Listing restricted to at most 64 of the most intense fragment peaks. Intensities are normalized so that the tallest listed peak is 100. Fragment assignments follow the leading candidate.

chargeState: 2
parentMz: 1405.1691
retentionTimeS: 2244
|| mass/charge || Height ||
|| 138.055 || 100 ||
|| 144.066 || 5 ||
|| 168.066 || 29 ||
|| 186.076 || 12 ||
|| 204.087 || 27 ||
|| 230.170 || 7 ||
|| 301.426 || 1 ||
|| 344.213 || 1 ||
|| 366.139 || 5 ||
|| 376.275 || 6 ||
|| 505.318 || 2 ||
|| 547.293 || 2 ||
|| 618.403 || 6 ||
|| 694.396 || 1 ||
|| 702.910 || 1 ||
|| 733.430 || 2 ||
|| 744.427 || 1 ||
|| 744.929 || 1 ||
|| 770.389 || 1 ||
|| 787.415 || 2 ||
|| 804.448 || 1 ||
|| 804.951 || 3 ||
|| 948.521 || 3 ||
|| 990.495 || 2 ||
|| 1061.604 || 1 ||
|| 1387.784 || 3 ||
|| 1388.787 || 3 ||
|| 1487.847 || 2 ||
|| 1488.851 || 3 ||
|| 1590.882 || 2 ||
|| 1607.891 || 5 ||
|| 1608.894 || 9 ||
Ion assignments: [(376.275, "y1"), (505.318, "y2"), (618.403, "y3"), (733.430, "y4"), (948.521, "y6"), (1061.604, "y7"), (344.213, "b1"), (787.415, "b5"), (770.389, "b5-NH3"), (138.055, "ox HexNAc fragment"), (144.066, "ox HexNAc fragment"), (168.066, "ox HexNAc-2H2O"), (186.076, "ox HexNAc-H2O"), (204.087, "ox HexNAc"), (366.139, "ox HexHexNAc"), (702.910, "Y0++"), (804.448, "Y1++"), (1607.891, "Y1"), (230.170, "whole tag"), (1608.894, "Y1 iso1")]
Possible peptides:
  [TMT6plex]-NISQDLEK[TMT6plex] carrying about 1404 Da of N-glycan of unsettled composition, taking the precursor as the M+1 isotope peak (90%)
Measured neutral mass: 2808.324 Da

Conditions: Sample species: Mus musculus. Sample details: run type: fraction series; material: hippocampus; time: 12 months of age; extract: RIPA-insoluble fraction (8 M urea, 2% SDS); tmt mix: wild type and N40K transgenic; fraction: 33. Proteins were cut into peptides with trypsin. Peptides were fragmented with HCD and the spectra were recorded on Q Exactive HF.